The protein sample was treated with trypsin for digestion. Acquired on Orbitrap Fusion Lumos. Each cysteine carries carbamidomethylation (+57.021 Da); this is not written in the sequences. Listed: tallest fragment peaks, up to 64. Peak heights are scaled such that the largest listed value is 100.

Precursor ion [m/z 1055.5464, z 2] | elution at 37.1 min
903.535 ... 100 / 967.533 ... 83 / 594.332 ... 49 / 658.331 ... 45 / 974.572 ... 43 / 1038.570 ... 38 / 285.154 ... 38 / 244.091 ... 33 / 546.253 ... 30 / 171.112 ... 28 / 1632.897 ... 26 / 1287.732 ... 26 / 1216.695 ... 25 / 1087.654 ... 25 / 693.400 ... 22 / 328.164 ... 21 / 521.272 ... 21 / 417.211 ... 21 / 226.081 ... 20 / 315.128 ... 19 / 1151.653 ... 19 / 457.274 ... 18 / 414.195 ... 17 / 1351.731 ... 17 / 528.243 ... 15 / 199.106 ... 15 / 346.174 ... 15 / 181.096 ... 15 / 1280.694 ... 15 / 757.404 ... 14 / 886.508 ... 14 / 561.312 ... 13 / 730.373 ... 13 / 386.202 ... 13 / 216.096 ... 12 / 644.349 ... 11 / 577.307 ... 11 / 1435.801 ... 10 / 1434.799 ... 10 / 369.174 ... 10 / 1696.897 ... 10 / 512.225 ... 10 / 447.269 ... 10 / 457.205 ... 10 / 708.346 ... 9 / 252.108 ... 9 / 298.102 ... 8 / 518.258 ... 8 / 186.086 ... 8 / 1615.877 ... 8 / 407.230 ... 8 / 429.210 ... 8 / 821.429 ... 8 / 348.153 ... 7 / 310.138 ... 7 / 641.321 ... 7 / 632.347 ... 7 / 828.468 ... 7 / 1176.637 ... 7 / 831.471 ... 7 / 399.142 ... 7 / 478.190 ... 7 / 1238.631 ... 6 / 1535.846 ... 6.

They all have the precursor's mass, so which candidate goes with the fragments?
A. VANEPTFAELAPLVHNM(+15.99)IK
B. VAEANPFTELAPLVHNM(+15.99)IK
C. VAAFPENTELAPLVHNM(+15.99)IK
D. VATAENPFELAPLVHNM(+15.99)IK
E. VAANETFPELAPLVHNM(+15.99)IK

VANEPTFAELAPLVHNM(+15.99)IK (A). Ion types: b and y; matched: 13 for A, 9 for B, 9 for C, 9 for D and 9 for E.

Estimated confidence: almost certain
Identified fragments: 903.54 (y(8)-64) | 967.53 (y(8)) | 594.33 (y(5)-64) | 658.33 (y(5)) | 974.57 (y(9)-64) | 1038.57 (y(9)) | 285.15 (b(3)) | 546.25 (int(PTFAE)) | 171.11 (b(2)) | 1632.90 (y(15)-64) | 1287.73 (y(12)-64) | 1216.70 (y(11)-64) | 1087.65 (y(10)-64) | 693.40 (y(6)-64) | 328.16 (int(PTF-18)) | 521.27 (y(4)) | 417.21 (int(PTFA)) | 315.13 (int(ANE)) | 1151.65 (y(10)) | 457.27 (y(4)-64) | 414.20 (b(4)) | 1351.73 (y(12)) | 346.17 (int(PTF)) | 1280.69 (y(11)) | 757.40 (y(6)) | 561.31 (int(PLVHN)) | 386.20 (a(4)) | 1435.80 (y(13)-64 M+1) | 1434.80 (y(13)-64) | 1696.90 (y(15)) | 512.23 (int(HNM(+15.99)I)) | 447.27 (int(PLVH)) | 708.35 (int(PLVHNM(+15.99))) | 407.23 (y(3)) | 348.15 (int(FAE)) | 399.14 (int(HNM(+15.99))) | 1535.85 (y(14)-64)